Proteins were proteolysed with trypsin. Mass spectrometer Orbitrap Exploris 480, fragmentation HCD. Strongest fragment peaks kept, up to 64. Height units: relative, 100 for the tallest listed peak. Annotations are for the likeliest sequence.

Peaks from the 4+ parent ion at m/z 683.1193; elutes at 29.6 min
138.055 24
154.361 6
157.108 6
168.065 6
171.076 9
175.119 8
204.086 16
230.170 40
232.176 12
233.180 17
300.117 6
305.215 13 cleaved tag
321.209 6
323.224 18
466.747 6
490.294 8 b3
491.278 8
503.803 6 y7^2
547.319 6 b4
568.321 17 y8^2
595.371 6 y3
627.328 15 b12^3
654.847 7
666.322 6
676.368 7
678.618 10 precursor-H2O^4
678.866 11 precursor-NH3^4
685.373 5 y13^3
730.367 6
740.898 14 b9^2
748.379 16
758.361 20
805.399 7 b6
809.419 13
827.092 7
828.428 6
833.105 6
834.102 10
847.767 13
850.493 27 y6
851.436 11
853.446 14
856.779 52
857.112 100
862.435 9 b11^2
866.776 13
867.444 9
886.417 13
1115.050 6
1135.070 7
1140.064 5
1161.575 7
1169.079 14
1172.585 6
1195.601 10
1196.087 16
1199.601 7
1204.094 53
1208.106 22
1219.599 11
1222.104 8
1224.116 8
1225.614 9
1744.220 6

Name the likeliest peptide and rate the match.
[TMTpro]-GAGGEENK[TMTpro]ENERPSAGSK[TMTpro] (confident, 99%)

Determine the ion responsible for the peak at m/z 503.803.
m/z 503.803, ion y7^2, the last 7 residues (RPSAGSK), charge 2+.